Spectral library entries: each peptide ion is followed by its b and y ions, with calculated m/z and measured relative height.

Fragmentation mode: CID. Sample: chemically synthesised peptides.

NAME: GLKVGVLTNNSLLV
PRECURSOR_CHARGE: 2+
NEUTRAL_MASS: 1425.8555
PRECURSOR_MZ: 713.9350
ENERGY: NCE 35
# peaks
299.2078 ... 0.10 = b3+,
384.7525 ... 0.21 = b8++,
398.2762 ... 0.15 = b4+,
431.2864 ... 0.04 = y4+,
441.7740 ... 0.01 = b9++,
455.2976 ... 0.11 = b5+,
498.7955 ... 0.06 = b10++,
542.3115 ... 0.05 = b11++,
545.3293 ... 0.10 = y5+,
554.3661 ... 0.84 = b6+,
598.8535 ... 0.20 = b12++,
628.8823 ... 0.08 = y12++,
655.3956 ... 0.18 = b13++,
659.3723 ... 0.09 = y6+,
667.4501 ... 0.50 = b7+,
685.4243 ... 1.00 = y13++,
760.4199 ... 0.19 = y7+,
768.4978 ... 0.35 = b8+,
873.5040 ... 0.29 = y8+,
882.5407 ... 0.09 = b9+,
972.5724 ... 0.09 = y9+,
996.5837 ... 0.10 = b10+,
1029.5939 ... 0.09 = y10+,
1128.6624 ... 0.21 = y11+
$$$$

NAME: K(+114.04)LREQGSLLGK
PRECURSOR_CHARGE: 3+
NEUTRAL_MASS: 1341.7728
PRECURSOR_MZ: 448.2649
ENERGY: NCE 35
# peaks
147.1128 ... 0.03 = y1+,
204.1343 ... 0.09 = y2+,
256.6688 ... 0.03 = b3++,
317.2183 ... 0.08 = y3+,
321.1901 ... 0.04 = b4++,
351.7109 ... 0.01 = y7++,
356.2292 ... 0.22 = b2+,
385.2194 ... 0.33 = b5++,
413.7301 ... 0.07 = b6++,
416.2322 ... 0.01 = y8++,
457.2462 ... 0.05 = b7++,
494.2827 ... 1.00 = y9++,
512.3303 ... 0.02 = b3+,
513.7881 ... 0.15 = b8++,
517.3344 ... 0.09 = y5+,
550.8248 ... 0.35 = y10++,
570.3302 ... 0.11 = b9++,
574.3559 ... 0.31 = y6+,
598.8409 ... 0.15 = b10++,
641.3729 ... 0.03 = b4+,
702.4145 ... 0.02 = y7+,
769.4315 ... 0.01 = b5+,
826.4530 ... 0.01 = b6+,
831.4570 ... 0.03 = y8+,
1026.5691 ... 0.02 = b8+
$$$$

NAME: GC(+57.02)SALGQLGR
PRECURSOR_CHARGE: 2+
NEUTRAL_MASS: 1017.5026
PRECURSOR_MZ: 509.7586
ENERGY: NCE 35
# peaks
175.1190 ... 0.03 = y1+,
218.0594 ... 0.12 = b2+,
232.1404 ... 0.15 = y2+,
305.0914 ... 0.04 = b3+,
322.1979 ... 0.01 = y6++,
345.2245 ... 0.18 = y3+,
357.7165 ... 0.14 = y7++,
376.1285 ... 0.08 = b4+,
401.2325 ... 0.02 = y8++,
473.2831 ... 0.11 = y4+,
481.2478 ... 0.07 = y9++,
489.2126 ... 0.40 = b5+,
530.3045 ... 1.00 = y5+,
546.2341 ... 0.04 = b6+,
643.3886 ... 0.41 = y6+,
674.2927 ... 0.07 = b7+,
714.4257 ... 0.19 = y7+,
787.3767 ... 0.12 = b8+,
801.4577 ... 0.45 = y8+,
844.3982 ... 0.03 = b9+
$$$$

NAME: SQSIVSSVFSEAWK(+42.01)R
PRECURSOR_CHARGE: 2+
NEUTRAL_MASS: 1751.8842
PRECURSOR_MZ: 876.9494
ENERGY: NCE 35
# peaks
303.1299 ... 0.03 = b3+,
345.2245 ... 0.12 = y2+,
416.2140 ... 0.02 = b4+,
515.2824 ... 0.08 = b5+,
531.3038 ... 0.34 = y3+,
532.7798 ... 0.05 = y8++,
602.3409 ... 0.36 = y4+,
689.3464 ... 0.04 = b7+,
725.8881 ... 0.01 = y12++,
731.3835 ... 0.20 = y5+,
769.4041 ... 0.06 = y13++,
788.4149 ... 0.10 = b8+,
818.4155 ... 0.50 = y6+,
833.4334 ... 0.02 = y14++,
935.4833 ... 0.08 = b9+,
965.4839 ... 1.00 = y7+,
1022.5153 ... 0.05 = b10+,
1064.5524 ... 0.24 = y8+,
1151.5844 ... 0.37 = y9+,
1222.5950 ... 0.11 = b12+,
1238.6165 ... 0.68 = y10+,
1337.6848 ... 0.35 = y11+,
1408.6743 ... 0.06 = b13+,
1450.7689 ... 0.05 = y12+,
1537.8009 ... 0.07 = y13+,
1578.7799 ... 0.09 = b14+
$$$$

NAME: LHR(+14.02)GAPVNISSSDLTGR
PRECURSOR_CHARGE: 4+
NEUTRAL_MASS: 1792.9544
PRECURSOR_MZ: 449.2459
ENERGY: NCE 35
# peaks
167.0977 ... 0.01 = y3++,
175.1190 ... 0.03 = y1+,
211.1371 ... 0.01 = b3++,
223.6397 ... 0.09 = y4++,
232.1404 ... 0.25 = y2+,
275.1664 ... 0.02 = b5++,
281.1532 ... 0.04 = y5++,
287.1681 ... 0.02 = b8+++,
324.6692 ... 0.22 = y6++,
333.1881 ... 0.67 = y3+,
353.8734 ... 0.81 = b10+++,
368.1852 ... 0.27 = y7++,
373.2270 ... 0.07 = b7++,
411.7012 ... 0.26 = y8++,
411.8948 ... 0.09 = b12+++,
421.2670 ... 0.01 = b3+,
430.2485 ... 0.50 = b8++,
446.2722 ... 0.02 = y4+,
486.7905 ... 0.68 = b9++,
487.9318 ... 0.53 = b14+++,
521.6144 ... 0.83 = b15+++,
530.3065 ... 0.38 = b10++,
540.6215 ... 0.02 = b16+++,
549.3256 ... 0.02 = b5+,
561.2991 ... 0.21 = y5+,
573.8226 ... 0.22 = b11++,
574.7990 ... 0.03 = y11++,
617.3386 ... 0.11 = b12++,
623.3253 ... 0.01 = y12++,
648.3311 ... 0.10 = y6+,
674.8521 ... 1.00 = b13++,
731.3940 ... 0.09 = b14++,
735.3632 ... 0.26 = y7+,
822.3952 ... 0.02 = y8+
$$$$

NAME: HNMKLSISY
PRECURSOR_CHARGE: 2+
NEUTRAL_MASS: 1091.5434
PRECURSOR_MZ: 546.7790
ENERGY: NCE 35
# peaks
182.0812 ... 0.42 = y1+,
252.1091 ... 0.20 = b2+,
269.1132 ... 0.32 = y2+,
312.6679 ... 0.05 = b5++,
355.7078 ... 0.04 = y6++,
356.1840 ... 0.07 = b6++,
382.1973 ... 0.20 = y3+,
383.1496 ... 0.09 = b3+,
412.7260 ... 0.19 = b7++,
421.2280 ... 0.04 = y7++,
456.2420 ... 1.00 = b8++,
469.2293 ... 0.07 = y4+,
478.2495 ... 0.04 = y8++,
511.2446 ... 0.19 = b4+,
582.3134 ... 0.03 = y5+,
624.3286 ... 0.12 = b5+,
710.4083 ... 0.11 = y6+,
711.3607 ... 0.16 = b6+,
824.4447 ... 0.28 = b7+,
841.4488 ... 0.34 = y7+,
911.4767 ... 0.31 = b8+,
955.4918 ... 0.38 = y8+
$$$$

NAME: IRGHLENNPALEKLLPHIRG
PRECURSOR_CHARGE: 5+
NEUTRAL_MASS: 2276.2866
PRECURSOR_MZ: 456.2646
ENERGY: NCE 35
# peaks
232.1404 ... 0.02 = y2+,
241.6453 ... 0.01 = y4++,
289.1821 ... 0.03 = b5++,
290.1717 ... 0.08 = y5++,
311.8713 ... 0.01 = y8+++,
345.2245 ... 0.09 = y3+,
346.7137 ... 0.03 = y6++,
353.7034 ... 0.11 = b6++,
354.8855 ... 0.02 = y9+++,
368.1966 ... 0.01 = b10+++,
392.5801 ... 0.07 = y10+++,
403.2558 ... 0.03 = y7++,
405.8913 ... 0.02 = b11+++,
410.7249 ... 0.07 = b7++,
448.9055 ... 0.05 = b12+++,
464.2728 ... 0.10 = b4+,
467.7463 ... 1.00 = b8++,
482.2834 ... 0.04 = y4+,
486.6244 ... 0.03 = y13+++,
516.2727 ... 0.04 = b9++,
524.6387 ... 0.07 = y14+++,
529.2985 ... 0.04 = b14+++,
531.8246 ... 0.11 = y9++,
551.7913 ... 0.18 = b10++,
567.6530 ... 0.04 = y15+++,
577.3569 ... 0.03 = b5+,
579.3362 ... 0.23 = y5+,
588.3666 ... 0.44 = y10++,
599.3441 ... 0.03 = b16+++,
605.3476 ... 0.01 = y16+++,
608.3333 ... 0.04 = b11++,
623.8851 ... 0.04 = y11++,
672.8546 ... 0.10 = b12++,
692.4202 ... 0.05 = y6+,
706.3995 ... 0.01 = b6+,
729.4330 ... 0.01 = y13++,
736.9020 ... 0.03 = b13++,
805.5043 ... 0.04 = y7+
$$$$

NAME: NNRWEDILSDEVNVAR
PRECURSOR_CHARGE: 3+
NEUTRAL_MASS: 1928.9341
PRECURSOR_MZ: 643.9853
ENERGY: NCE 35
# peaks
229.0931 ... 0.05 = b2+,
230.1373 ... 0.03 = y4++,
246.1561 ... 0.24 = y2+,
279.6715 ... 0.03 = y5++,
286.1404 ... 0.03 = b4++,
344.1928 ... 0.03 = y6++,
345.2245 ... 0.13 = y3+,
350.6617 ... 0.02 = b5++,
385.1942 ... 0.07 = b3+,
401.7063 ... 0.02 = y7++,
408.1752 ... 0.04 = b6++,
445.2223 ... 0.20 = y8++,
459.2674 ... 0.80 = y4+,
464.7172 ... 0.40 = b7++,
501.7644 ... 0.32 = y9++,
521.2593 ... 0.84 = b8++,
558.3358 ... 0.88 = y5+,
564.7753 ... 0.45 = b9++,
571.2736 ... 0.05 = b4+,
615.8199 ... 0.43 = y11++,
622.2888 ... 0.67 = b10++,
680.3412 ... 0.64 = y12++,
686.8101 ... 0.55 = b11++,
687.3784 ... 0.64 = y6+,
700.3162 ... 0.13 = b5+,
736.3442 ... 0.76 = b12++,
773.3808 ... 0.03 = y13++,
793.3657 ... 0.21 = b13++,
802.4053 ... 0.53 = y7+,
815.3431 ... 0.19 = b6+,
842.8999 ... 0.53 = b14++,
851.4314 ... 0.08 = y14++,
878.4185 ... 0.51 = b15++,
889.4374 ... 1.00 = y8+,
908.4528 ... 0.11 = y15++,
928.4272 ... 0.59 = b7+,
1002.5214 ... 0.16 = y9+,
1041.5112 ... 0.29 = b8+,
1128.5432 ... 0.05 = b9+,
1243.5702 ... 0.01 = b10+
$$$$